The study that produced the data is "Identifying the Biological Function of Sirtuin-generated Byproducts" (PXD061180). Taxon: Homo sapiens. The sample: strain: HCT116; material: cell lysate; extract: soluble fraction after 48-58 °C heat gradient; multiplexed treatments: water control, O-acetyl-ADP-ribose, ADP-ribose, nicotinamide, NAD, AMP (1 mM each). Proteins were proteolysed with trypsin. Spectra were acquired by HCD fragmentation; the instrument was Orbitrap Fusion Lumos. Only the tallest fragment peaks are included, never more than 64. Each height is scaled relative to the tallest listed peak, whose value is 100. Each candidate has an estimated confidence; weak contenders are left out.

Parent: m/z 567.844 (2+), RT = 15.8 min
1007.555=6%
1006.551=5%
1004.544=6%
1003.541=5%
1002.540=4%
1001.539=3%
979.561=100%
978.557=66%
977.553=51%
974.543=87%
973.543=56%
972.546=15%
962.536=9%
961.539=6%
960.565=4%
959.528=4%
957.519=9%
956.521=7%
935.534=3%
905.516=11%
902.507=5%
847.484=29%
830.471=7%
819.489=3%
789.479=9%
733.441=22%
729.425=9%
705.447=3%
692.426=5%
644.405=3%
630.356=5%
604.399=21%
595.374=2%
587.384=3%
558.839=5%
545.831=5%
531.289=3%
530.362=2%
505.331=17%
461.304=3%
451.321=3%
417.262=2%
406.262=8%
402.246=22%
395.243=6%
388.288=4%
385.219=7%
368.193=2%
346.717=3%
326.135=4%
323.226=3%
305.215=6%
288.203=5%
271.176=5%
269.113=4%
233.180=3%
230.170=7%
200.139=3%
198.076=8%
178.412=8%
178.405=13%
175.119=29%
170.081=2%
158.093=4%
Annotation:
175.119  y1
288.203  y2
402.246  y3
531.289  y4
630.356  y5
729.425  y6
406.262  b1
505.331  b2
604.399  b3
733.441  b4
847.484  b5
960.565  b6
158.093  y1-NH3
271.176  y2-NH3
385.219  y3-NH3
705.447  a4
819.489  a5
558.839  precursor-H2O^2+
305.215  cleaved tag
What it could be: {"[+304.2071]-TVVENIR": "99%"}
PTMs: a TMTpro tag on the N-terminus | Formula: C43[13C]7H88N12[15N]2O15 | Theoretical neutral mass: 1133.6729 Da | Share of listed intensity explained: 26% | Backbone bonds with an ion: 6 of 6 | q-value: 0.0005 | From protein: Nuclear pore complex protein Nup107 (NUP107, P57740) | Residues: 638-644